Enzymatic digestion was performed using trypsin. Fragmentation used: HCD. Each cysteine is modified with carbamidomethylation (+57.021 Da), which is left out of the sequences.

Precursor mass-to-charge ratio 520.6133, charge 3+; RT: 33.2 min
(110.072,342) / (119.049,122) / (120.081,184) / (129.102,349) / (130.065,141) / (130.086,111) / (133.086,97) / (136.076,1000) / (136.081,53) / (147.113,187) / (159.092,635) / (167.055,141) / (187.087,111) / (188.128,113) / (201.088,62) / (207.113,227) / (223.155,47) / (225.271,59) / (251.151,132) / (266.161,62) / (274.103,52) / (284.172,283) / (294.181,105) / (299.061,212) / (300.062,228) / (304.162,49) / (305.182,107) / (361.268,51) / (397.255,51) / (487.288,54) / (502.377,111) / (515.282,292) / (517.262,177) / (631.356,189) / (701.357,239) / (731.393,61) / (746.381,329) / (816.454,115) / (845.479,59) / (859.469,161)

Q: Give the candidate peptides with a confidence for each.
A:
* KSGELWLDAYLHK (0.99)

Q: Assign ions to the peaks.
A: Y immonium = 136.076 | W immonium = 159.092 | y1-H2O = 129.102 | H immonium = 110.072 | y6 = 746.381 | b5 = 515.282 | y2 = 284.172 | b6 = 701.357 | y5 = 631.356 | y1 = 147.113 | y7 = 859.469 | LH internal = 251.151 | y1-NH3 = 130.086 | y2-H2O = 266.161 | a5 = 487.288 | SGE internal = 274.103 | y3 = 397.255 | LH-CO internal = 223.155